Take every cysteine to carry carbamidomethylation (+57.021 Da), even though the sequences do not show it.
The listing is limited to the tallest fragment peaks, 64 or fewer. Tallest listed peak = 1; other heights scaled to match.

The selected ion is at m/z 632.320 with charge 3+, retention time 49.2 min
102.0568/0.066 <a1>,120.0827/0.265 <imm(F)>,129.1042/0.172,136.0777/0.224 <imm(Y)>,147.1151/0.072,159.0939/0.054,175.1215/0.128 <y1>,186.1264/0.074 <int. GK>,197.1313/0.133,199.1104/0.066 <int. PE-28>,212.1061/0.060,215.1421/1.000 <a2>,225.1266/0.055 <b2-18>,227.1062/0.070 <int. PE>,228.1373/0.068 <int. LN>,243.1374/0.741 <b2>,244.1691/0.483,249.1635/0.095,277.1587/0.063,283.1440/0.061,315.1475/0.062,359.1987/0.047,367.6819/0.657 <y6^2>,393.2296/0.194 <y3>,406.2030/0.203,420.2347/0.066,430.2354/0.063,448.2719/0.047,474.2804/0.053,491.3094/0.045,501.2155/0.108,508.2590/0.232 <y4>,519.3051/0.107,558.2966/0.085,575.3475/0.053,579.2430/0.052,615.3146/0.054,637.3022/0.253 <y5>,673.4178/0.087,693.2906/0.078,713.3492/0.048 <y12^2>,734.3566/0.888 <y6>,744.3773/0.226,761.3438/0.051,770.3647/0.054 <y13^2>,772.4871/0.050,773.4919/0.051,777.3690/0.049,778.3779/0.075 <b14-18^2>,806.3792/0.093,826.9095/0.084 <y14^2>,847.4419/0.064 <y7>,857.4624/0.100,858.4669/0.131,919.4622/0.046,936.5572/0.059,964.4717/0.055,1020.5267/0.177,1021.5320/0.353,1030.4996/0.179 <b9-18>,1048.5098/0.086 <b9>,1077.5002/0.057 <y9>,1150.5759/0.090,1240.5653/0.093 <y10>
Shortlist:
- EILNGKYDDLPEDAFR, probability 99%
Elemental formula: C84H127N21O29
Theoretical neutral mass: 1893.9109 Da
Cleavages seen: 11 of 15
Source protein: ATP synthase subunit beta (atpD, A0AAW8R8P2)
Position in protein: 443-458
Species: Carnobacterium divergens
Order not shown by the fragments: E1-I2, G5-K6, A14-F15

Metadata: Conditions of this sample: material: bacterial cells; medium: meat simulation medium; time: exponential growth phase. Enzyme: trypsin. Instrument: Q Exactive HF-X; fragmentation: HCD.